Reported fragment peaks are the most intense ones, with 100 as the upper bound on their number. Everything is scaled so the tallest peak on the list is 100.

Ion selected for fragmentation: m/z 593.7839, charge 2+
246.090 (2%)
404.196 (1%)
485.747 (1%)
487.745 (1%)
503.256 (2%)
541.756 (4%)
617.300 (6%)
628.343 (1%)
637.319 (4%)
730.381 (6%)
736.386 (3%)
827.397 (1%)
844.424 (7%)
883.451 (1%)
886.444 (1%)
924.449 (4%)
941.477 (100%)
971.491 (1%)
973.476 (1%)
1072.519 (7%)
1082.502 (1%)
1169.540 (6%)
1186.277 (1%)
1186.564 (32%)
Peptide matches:
#1 ESSFVEK(+86.04)M(+15.99)K, probability 20%
#2 ESSFVEKM(+15.99)K(+86.04), probability 15%
Localization is not certain.
Precursor neutral mass: 1185.553 Da
Peak annotations (top candidate): y7++ 485.747 | y4 637.319 | y5 736.386 | y6 883.451 | precursor 1186.564

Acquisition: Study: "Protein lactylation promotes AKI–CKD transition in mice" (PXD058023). Source species: Mus musculus. Sample details: material: kidney. The digestion used trypsin. Measurements were performed with timsTOF Pro as the instrument. Where isotope peaks gave a fragment's charge, it was converted to its singly charged m/z.